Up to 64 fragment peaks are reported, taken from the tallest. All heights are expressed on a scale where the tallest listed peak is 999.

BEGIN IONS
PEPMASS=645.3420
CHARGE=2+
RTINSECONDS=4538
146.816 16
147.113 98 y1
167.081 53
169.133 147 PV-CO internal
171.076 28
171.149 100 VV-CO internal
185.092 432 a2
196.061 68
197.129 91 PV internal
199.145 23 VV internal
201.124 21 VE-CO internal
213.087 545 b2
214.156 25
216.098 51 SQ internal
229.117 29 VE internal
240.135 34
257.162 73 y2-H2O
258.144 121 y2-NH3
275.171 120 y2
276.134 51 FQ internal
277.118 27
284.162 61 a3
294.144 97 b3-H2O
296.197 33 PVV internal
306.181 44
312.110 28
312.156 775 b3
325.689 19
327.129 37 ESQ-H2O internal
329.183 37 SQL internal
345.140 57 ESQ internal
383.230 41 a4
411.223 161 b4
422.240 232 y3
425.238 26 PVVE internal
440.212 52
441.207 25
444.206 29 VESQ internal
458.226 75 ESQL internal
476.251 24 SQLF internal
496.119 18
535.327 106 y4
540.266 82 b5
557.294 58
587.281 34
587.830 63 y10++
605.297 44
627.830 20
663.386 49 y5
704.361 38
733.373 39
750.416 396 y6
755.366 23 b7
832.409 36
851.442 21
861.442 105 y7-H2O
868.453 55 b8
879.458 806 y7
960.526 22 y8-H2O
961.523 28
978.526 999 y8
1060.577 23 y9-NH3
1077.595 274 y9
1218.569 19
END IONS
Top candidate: DPVVESQLFQK
Confidence: 99%
Mass error: +2.4 ppm; Intensity explained: 90%; Bond coverage: 10 of 10; Source protein: RNA helicase (RvY_01609-1, A0A1D1UKD7); Location: 298-308; Taxon: Ramazzottius varieornatus; Neutral mass: 1288.669 Da; Residues the ladder does not order: none

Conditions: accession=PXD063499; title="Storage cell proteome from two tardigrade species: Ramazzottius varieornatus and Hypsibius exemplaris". The study's record names Ramazzottius varieornatus and Hypsibius exemplaris. Sample details: material: storage cells; treatment: starved 48 h. enzyme=trypsin. Instrument: Orbitrap Exploris 480; fragmentation: HCD.